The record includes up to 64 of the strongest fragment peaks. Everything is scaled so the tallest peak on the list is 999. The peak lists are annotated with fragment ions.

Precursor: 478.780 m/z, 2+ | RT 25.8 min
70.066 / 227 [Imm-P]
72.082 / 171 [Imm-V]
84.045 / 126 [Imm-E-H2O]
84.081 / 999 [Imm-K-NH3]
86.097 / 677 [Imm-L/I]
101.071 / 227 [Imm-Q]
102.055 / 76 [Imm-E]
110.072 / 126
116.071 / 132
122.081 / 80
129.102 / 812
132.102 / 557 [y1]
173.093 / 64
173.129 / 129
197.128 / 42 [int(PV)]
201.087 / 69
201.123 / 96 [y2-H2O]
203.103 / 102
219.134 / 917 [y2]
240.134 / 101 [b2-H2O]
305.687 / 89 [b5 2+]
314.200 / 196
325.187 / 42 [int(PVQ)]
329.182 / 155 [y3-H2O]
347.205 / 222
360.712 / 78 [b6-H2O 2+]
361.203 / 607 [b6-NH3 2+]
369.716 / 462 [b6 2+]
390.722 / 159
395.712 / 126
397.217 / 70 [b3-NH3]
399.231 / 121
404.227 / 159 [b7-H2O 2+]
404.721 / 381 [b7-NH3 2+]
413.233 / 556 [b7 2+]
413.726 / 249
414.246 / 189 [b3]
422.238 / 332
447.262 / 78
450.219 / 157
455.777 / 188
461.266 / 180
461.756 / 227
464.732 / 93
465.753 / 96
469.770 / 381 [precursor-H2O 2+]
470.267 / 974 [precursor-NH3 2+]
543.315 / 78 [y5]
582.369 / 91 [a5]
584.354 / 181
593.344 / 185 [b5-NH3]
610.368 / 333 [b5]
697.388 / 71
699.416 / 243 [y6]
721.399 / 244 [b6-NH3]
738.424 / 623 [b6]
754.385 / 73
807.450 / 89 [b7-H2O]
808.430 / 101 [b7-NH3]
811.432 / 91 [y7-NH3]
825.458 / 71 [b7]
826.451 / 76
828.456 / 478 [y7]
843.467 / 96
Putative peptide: KERPVQSL
Estimated confidence: 0.99
Molecular formula: C41H73N13O13 | Monoisotopic mass: 955.5451 Da | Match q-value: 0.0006 | Species: Homo sapiens | Order taken from the database: P4-V5

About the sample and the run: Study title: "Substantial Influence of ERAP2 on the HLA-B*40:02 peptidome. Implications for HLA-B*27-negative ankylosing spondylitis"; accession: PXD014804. Organism of origin: Homo sapiens. Experimental condition: strain: HMy2.C1R transfected with HLA-B*40:02; material: B lymphoblastoid cells; extract: HLA class I-bound peptides (W6/32 immunoaffinity, acid elution). The peptides under study were measured in the absence of a protease digestion step. Instrument used: Q Exactive. Fragmentation used: HCD.